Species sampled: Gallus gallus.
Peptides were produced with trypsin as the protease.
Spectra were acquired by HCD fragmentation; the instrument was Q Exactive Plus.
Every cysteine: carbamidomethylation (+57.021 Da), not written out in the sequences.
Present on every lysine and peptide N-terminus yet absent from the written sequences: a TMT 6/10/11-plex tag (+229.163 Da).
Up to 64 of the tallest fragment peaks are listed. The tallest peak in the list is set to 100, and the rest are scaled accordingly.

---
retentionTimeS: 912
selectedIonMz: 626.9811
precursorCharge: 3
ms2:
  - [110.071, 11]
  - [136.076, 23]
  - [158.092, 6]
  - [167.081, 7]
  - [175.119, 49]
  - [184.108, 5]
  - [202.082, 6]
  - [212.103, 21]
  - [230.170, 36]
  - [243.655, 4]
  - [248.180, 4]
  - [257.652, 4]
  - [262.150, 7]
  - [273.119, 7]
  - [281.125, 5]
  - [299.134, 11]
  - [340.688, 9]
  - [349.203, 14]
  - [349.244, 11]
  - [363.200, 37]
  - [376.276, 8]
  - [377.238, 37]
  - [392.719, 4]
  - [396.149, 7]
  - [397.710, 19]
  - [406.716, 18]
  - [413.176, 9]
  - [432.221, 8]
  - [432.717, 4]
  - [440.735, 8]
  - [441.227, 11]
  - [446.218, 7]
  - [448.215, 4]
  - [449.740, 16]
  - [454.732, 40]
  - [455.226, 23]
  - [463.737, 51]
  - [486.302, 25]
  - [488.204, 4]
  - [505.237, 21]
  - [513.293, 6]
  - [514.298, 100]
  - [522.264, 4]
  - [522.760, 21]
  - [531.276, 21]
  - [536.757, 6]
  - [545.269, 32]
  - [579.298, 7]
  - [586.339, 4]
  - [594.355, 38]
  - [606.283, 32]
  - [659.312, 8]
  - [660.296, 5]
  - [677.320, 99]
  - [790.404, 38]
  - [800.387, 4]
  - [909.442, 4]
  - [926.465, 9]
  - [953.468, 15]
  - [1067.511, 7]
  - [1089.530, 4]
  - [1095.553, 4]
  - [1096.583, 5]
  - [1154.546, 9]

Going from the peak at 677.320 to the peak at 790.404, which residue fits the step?
Between the peaks lies a gap of 113.084, matching leucine or isoleucine (L/I), for which the residue mass is 113.084.

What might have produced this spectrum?
FHPNSNYIATGSADR
P(correct): 99%

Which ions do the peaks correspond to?
110.071 imm H | 136.076 imm Y | 158.092 y1-NH3 | 175.119 y1 | 184.108 internal PN-CO | 202.082 internal NS | 212.103 internal PN | 230.170 whole tag | 257.652 b2++ | 273.119 y2-NH3 | 281.125 internal PNS-H2O | 299.134 internal PNS | 349.244 a1 | 363.200 b4++ | 377.238 b1 | 397.710 b5-H2O++ | 406.716 b5++ | 413.176 internal PNSN | 448.215 y4 | 454.732 b6-H2O++ | 455.226 b6-NH3++ | 463.737 b6++ | 486.302 a2 | 505.237 y5 | 514.298 b2 | 536.757 b7-NH3++ | 545.269 b7++ | 606.283 y6 | 659.312 y7-H2O | 660.296 y7-NH3 | 677.320 y7 | 790.404 y8 | 909.442 b6-NH3 | 926.465 b6 | 953.468 y9 | 1067.511 y10 | 1089.530 b7 | 1154.546 y11

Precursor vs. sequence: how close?
Using the theoretical m/z of 626.9814, one obtains an error of -0.4 ppm.

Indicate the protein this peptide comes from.
Transcription initiation factor TFIID subunit 5 (TAF5, Q5F3I7), residues 620 to 634.